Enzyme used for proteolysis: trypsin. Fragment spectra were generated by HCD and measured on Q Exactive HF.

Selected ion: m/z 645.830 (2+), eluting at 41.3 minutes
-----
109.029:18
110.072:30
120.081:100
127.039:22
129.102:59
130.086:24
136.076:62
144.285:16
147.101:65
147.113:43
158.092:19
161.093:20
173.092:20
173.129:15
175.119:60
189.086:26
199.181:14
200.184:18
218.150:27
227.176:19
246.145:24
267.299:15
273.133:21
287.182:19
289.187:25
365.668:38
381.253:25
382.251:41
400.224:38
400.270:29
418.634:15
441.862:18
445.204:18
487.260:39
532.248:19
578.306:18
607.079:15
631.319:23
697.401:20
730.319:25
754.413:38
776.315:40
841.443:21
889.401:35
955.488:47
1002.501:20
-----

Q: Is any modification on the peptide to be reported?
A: Negative.

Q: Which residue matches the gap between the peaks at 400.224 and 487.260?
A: The distance between the peaks is 87.036, which fits the residue mass of serine (S), 87.032.

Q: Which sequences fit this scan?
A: TSFGGSGPLSPQR (fairly confident, 90%)

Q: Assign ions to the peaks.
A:
120.081  Imm-F
158.092  y1-NH3
161.093  a2
175.119  y1
189.086  b2
400.224  y3
487.260  y4
697.401  y6
754.413  y7
841.443  y8
955.488  y10

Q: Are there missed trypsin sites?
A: Zero.

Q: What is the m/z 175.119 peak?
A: That peak, m/z 175.119, is y1: the last residue (R), charge 1+.

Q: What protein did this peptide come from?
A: Uncharacterized protein (CHLRE_03g169750v5, A8IEU5), residues 349 to 361.

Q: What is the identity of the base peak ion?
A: m/z 120.081 is labelled Imm-F, which refers to the immonium ion of phenylalanine.